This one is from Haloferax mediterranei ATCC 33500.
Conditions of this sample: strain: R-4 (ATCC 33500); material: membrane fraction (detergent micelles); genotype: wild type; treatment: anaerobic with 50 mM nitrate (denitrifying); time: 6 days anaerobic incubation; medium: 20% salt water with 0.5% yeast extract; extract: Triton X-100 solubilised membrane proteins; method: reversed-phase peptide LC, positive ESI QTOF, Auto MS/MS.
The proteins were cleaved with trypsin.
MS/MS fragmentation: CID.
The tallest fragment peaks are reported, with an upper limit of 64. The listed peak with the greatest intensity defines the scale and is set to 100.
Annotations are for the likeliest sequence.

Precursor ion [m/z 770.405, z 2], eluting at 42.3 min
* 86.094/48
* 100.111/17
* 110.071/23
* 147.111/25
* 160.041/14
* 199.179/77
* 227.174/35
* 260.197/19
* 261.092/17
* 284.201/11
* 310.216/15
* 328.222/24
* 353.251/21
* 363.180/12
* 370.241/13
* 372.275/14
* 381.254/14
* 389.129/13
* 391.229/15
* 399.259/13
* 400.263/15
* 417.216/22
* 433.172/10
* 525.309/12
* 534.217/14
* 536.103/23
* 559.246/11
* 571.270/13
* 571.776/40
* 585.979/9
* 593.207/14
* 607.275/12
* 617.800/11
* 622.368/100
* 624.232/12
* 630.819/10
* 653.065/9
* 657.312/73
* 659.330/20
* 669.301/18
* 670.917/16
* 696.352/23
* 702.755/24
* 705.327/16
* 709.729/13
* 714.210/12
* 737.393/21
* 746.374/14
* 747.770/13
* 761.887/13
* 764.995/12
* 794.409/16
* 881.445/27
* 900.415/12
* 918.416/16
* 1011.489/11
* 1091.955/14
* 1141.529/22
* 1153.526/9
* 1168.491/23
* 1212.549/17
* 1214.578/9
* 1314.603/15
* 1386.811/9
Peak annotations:
imm. L/I	86.094
imm. H	110.071
y1	147.111
a2	199.179
b2	227.174
y2	260.197
internal-ME	261.092
b3-H2O	310.216
b3	328.222
y3-H2O	370.241
b4-H2O	381.254
internal-ESGD	389.129
b4	399.259
internal-LTAM	417.216
internal-TAME	433.172
y4	525.309
y10²⁺	571.270
y5	622.368
y12²⁺	657.312
b6	659.330
y13-NH3²⁺	705.327
y6	737.393
b7	746.374
precursor-NH3²⁺	761.887
y7	794.409
y8	881.445
b9-H2O	900.415
b9	918.416
y10	1141.529
y11	1212.549
Proposed peptides:
#1 ILTAMESGDPHQLK | highly likely, 90%
Theoretical neutral mass: 1538.7763 Da
Bonds covered: 10 of 13
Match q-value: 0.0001
Precursor neutral mass: 1538.795 Da
Stretches of unproven order: M5-E6, H11-Q12